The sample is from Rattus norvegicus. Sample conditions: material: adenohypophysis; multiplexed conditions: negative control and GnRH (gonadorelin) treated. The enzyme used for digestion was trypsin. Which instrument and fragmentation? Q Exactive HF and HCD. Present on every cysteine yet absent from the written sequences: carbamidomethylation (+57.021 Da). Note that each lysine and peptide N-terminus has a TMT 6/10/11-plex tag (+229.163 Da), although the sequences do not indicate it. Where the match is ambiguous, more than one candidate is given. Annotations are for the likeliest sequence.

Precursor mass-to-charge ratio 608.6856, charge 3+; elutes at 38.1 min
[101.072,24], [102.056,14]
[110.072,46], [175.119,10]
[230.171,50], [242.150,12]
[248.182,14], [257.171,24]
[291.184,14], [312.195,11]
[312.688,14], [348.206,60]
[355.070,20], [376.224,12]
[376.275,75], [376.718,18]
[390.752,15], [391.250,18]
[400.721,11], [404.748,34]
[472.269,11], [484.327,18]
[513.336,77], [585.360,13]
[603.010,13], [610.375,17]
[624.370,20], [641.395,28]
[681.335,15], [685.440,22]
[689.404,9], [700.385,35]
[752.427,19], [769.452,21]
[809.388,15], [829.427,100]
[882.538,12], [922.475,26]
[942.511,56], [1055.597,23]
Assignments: 376.275 [y1 +K], 513.336 [y2 +H], 257.171 [y2^2], 641.395 [y3 +Q], 769.452 [y4 +Q], 882.538 [y5 +L], 472.269 [b2 +QN], 585.360 [b3 +L], 700.385 [b4 +D], 829.427 [b5 +E], 942.511 [b6 +I], 1055.597 [b7 +L], 624.370 [y3-17], 312.688 [y3-17^2], 752.427 [y4-17], 376.718 [y4-17^2], 603.010 [precursor-17^3], 242.150 [int LQ], 101.072 [imm Q], 102.056 [imm E], 110.072 [imm H], 230.171 [whole tag]
Candidates: {"QNLDEILQQHK": "almost certain, 99%"}
Mods: only the fixed ones | Chemical formula: C74[13C]8H136N20[15N]2O24 | Calculated monoisotopic mass: 1823.0307 Da | Precursor mass error: +2.3 ppm | Intensity explained: 67% | Bonds covered: 9 of 10 | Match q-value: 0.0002 | Precursor neutral mass: 1823.035 Da | Order taken from the database: Q1-N2